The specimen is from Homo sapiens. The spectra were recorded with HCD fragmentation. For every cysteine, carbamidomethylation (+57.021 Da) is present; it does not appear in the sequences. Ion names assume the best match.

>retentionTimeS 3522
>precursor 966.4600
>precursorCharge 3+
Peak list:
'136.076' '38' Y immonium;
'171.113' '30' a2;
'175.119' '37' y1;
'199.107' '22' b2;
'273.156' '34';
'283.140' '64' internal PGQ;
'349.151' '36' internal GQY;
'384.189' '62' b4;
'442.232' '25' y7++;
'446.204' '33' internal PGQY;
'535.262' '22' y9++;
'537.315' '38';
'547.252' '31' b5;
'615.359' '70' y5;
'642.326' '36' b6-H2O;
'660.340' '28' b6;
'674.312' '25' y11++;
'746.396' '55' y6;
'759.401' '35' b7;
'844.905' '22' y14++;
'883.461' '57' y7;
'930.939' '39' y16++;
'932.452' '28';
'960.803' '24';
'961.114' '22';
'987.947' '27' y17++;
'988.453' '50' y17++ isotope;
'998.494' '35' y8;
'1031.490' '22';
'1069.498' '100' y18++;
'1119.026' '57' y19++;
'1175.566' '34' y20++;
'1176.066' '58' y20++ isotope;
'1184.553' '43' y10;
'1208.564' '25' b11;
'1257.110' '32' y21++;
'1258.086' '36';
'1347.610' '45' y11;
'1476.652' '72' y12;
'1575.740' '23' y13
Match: TPGQYLVYNGDLVEYDADHMAQLQR with an M+1 precursor 0.90
Calculated mass: 2895.3498 Da; Species: Homo sapiens; Observed mass: 2896.358 Da (M+1 peak); Stretches of unproven order: T1-P2, G3-Q4, G10-D11, A21-Q24